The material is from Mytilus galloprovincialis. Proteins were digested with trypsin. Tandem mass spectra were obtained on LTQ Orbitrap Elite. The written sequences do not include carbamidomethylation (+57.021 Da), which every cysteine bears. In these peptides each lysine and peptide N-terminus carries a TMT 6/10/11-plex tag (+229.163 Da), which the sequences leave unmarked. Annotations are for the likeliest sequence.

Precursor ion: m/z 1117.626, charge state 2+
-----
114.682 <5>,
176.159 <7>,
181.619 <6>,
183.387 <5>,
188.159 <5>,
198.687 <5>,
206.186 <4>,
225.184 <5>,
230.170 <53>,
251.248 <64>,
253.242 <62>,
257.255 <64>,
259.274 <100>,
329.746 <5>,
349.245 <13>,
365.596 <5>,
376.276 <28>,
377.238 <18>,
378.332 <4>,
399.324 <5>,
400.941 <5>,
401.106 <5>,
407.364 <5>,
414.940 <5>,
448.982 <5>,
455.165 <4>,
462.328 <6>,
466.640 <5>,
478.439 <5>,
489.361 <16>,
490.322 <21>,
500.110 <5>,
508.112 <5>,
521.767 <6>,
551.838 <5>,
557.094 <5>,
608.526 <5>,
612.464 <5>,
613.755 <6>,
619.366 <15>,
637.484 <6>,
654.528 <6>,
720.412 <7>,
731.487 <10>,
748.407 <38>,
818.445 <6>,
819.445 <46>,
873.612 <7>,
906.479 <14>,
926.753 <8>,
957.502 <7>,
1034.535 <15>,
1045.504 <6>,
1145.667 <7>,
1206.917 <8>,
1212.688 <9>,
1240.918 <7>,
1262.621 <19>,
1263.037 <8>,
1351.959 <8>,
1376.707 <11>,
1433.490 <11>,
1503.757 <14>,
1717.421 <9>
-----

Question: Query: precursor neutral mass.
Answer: 2233.237 Da, calculated as (m/z − 1.00728) × 2.

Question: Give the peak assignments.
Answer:
- cleaved tag, 230.17
- b5, 819.45
- b4, 748.41
- y1, 376.28
- b2, 490.32
- b9, 1262.62
- b1, 377.24
- y2, 489.36
- b7, 1034.54
- b3, 619.37
- b6, 906.48
- b11, 1503.76
- a1, 349.25
- y4, 731.49
- a4, 720.41
- a2, 462.33

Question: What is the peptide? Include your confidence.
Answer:
1. FLEEASQNNLQELLK (0.99)

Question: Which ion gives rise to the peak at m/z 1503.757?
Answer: The peak at m/z 1503.757 is the ion b11, which here means the first 11 residues (FLEEASQNNLQ), charge 1+.

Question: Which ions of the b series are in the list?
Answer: b1, b2, b3, b4, b5, b6, b7, b9 and b11.

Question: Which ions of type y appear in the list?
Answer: y1, y2 and y4.